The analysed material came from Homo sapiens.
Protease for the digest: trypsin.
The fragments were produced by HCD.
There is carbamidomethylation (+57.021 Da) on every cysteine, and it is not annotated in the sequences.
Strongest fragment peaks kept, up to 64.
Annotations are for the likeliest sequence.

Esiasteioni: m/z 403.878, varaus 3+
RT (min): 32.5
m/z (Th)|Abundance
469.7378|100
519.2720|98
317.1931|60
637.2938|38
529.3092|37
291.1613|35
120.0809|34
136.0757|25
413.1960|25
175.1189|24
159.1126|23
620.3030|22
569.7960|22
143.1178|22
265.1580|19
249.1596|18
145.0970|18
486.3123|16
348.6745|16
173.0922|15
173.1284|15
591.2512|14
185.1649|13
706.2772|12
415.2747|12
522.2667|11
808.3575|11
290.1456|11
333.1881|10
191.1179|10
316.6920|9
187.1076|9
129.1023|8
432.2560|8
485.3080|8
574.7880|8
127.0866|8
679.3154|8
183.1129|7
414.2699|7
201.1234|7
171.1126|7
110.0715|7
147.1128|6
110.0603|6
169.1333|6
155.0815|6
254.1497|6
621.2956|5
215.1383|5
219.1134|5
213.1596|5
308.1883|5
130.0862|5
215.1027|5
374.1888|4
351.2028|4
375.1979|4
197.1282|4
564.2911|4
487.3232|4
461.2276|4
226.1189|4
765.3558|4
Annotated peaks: 136.0757 = imm Y, 145.0970 = a2, 155.0815 = b2-H2O, 173.0922 = b2, 173.1284 = internal TV-CO, 175.1189 = y1, 183.1129 = internal TV-H2O, 185.1649 = internal VL-CO, 201.1234 = internal TV, 213.1596 = internal VL, 254.1497 = b3-H2O, 291.1613 = y4²⁺, 348.6745 = y5²⁺, 413.1960 = y6²⁺, 461.2276 = y7-NH3²⁺, 469.7378 = y7²⁺, 519.2720 = y8²⁺, 564.2911 = y4-NH3, 569.7960 = y9²⁺, 679.3154 = y5-NH3, 808.3575 = y6-NH3
Match: ATVLEDSYRR, 0.99
Modifications: none; Monoisotopic mass: 1208.6149 Da; Intensity explained: 47%; Source protein: E3 ubiquitin-protein ligase NEDD4 (NEDD4, P46934); Position in protein: 969-978; Measured neutral mass: 1208.612 Da